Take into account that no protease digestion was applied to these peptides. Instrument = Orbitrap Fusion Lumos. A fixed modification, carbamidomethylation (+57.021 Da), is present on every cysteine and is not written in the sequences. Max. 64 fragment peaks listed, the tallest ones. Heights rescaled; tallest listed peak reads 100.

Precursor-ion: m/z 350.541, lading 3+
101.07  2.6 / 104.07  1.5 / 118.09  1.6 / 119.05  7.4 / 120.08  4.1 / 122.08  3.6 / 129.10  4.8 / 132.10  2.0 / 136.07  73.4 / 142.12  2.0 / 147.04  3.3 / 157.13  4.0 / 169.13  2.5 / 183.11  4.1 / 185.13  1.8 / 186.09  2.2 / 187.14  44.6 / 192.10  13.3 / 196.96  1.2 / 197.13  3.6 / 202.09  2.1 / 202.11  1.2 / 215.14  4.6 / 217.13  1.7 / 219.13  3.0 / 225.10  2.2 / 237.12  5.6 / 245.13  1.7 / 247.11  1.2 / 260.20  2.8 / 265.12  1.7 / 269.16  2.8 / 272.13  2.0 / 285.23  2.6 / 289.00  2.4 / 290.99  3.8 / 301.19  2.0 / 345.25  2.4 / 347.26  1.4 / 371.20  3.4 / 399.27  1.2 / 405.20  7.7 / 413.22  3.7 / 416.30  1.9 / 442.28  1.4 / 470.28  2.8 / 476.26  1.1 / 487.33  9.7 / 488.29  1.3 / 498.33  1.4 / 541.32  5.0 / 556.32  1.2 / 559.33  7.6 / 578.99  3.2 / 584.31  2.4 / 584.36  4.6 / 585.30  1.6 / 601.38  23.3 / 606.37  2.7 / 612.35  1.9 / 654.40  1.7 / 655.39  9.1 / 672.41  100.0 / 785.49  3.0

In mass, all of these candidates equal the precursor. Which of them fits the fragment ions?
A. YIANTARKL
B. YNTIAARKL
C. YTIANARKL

C.

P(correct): 99%
Peak assignments:
132.10  y1
136.07  Imm-Y
157.13  IA-CO internal
185.13  IA internal
186.09  AN internal
187.14  TI-CO internal
197.13  TI-H2O internal
215.14  TI internal
237.12  a2
247.11  b2-H2O
260.20  y2
265.12  b2
301.19  y5++
399.27  y3-NH3
413.22  ANAR internal
416.30  y3
487.33  y4
584.36  y5-NH3
601.38  y5
655.39  y6-NH3
672.41  y6
785.49  y7